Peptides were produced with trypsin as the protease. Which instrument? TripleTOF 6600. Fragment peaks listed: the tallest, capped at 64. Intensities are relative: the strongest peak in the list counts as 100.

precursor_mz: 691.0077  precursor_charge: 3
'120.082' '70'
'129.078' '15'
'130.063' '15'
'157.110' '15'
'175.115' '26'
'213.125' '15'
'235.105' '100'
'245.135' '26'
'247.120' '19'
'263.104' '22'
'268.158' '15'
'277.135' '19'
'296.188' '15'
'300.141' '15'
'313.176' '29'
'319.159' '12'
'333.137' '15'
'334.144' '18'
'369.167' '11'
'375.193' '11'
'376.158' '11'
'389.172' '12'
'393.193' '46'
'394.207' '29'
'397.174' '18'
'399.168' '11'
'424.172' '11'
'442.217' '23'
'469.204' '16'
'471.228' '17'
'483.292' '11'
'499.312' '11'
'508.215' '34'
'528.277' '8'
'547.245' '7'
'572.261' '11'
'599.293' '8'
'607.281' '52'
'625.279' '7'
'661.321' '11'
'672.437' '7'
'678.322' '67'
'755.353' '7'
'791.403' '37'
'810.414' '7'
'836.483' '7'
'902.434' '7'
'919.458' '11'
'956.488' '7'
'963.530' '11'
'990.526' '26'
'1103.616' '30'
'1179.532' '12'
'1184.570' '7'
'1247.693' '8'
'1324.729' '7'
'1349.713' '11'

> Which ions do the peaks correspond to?
mz,ion
120.082,imm. F
175.115,y1
235.105,a2
263.104,b2
334.144,b3
376.158,y3-NH3
393.193,y3
508.215,y4
607.281,y5
678.322,y6
791.403,y7
902.434,y8-NH3
919.458,y8
1349.713,y12

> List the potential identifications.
{"DFASETAFVLAQLAVDMSR": 0.99}

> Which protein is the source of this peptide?
Argininosuccinate lyase (argH, O88101), residues 241 to 259.

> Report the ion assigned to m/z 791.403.
It is y7 at m/z 791.403: the last 7 residues (LAVDMSR), charge 1+.

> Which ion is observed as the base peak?
The identity of the m/z 235.105 peak is a2: the first 2 residues (DF), charge 1+, minus CO.

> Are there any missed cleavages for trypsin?
None present.